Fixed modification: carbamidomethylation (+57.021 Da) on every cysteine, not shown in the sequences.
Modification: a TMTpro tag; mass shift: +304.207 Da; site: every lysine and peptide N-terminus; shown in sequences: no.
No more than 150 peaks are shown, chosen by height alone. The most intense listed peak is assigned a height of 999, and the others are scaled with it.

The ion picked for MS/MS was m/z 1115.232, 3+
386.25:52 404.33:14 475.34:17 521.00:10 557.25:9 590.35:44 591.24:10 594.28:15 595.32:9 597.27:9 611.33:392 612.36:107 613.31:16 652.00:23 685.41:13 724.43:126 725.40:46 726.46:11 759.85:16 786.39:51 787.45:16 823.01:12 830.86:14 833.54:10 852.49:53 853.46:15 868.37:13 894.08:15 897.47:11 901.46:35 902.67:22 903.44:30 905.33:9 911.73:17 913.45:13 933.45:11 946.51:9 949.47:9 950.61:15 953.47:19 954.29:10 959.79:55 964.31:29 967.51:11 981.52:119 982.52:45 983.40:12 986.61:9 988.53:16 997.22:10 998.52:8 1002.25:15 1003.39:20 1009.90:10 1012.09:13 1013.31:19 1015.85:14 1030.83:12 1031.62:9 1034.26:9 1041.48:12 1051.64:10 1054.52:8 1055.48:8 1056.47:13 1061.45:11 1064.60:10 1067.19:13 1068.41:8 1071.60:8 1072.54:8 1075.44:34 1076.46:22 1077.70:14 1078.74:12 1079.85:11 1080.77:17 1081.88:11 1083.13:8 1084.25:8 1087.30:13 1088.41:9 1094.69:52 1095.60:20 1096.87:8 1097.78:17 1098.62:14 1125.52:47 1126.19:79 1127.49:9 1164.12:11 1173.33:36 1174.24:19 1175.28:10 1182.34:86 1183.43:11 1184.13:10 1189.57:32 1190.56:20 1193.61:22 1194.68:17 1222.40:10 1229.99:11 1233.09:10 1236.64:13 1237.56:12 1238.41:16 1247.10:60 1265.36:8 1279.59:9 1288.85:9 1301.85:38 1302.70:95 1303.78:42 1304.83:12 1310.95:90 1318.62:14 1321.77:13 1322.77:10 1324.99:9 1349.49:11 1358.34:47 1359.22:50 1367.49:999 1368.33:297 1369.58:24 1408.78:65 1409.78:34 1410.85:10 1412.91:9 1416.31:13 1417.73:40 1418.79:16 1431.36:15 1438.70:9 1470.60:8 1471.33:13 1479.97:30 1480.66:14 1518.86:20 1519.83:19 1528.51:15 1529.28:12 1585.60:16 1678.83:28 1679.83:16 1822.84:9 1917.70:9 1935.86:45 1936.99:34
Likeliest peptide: VADPVDSSNLDTCGSISQVIEQLPQPNR
Confidence: 0.99
PTMs: only the fixed ones
Elemental formula: C134[13C]7H232N38[15N]2O51S
Share of listed intensity explained: 63%
Protein: TP53-binding protein 1 (TP53BP1, Q12888)
Fragment assignments:
y3+ 386.25
y5+ 611.33
y6+ 724.43
y7+ 852.49
y8+ 981.52
y9+ 1094.69
y10+ 1193.61
y12+ 1408.78
b3+ 590.35
b5+ 786.39
b6+ 901.46
b8+ 1075.44
b9+ 1189.57
b10+ 1302.70
b11+ 1417.73
b13+ 1678.83
b16+ 1935.86
b19++ 1125.52
b20++ 1182.34
b21++ 1247.10
b22++ 1310.95
b23++ 1367.49
b25++ 1479.97
b20-H2O++ 1173.33
b22-H2O++ 1301.85
b23-H2O++ 1358.34
b3+ iso1 591.24
y5+ iso1 612.36
y6+ iso1 725.40
b5+ iso1 787.45
y7+ iso1 853.46
y8+ iso1 982.52
b8+ iso1 1076.46
y9+ iso1 1095.60
b9+ iso1 1190.56
y10+ iso1 1194.68
y12+ iso1 1409.78
b11+ iso1 1418.79
b13+ iso1 1679.83
b16+ iso1 1936.99

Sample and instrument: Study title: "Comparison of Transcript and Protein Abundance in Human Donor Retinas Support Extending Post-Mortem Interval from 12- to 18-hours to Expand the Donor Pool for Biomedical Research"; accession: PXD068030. The sample derives from Homo sapiens. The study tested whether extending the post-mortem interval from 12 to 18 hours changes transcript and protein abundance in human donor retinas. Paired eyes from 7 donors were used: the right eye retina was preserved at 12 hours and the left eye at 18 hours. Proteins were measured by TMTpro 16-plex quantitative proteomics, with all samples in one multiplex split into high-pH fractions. Recorded for this sample: material: retina (macular punch inferior to fovea); mixed in multiplex: post-mortem interval 12 h and 18 h, 7 donors; fraction: high pH fraction 23% acetonitrile. Digestion of the proteins employed trypsin. These are CID spectra acquired on Orbitrap Eclipse. Expect fragment mass errors of up to 0.5 m/z.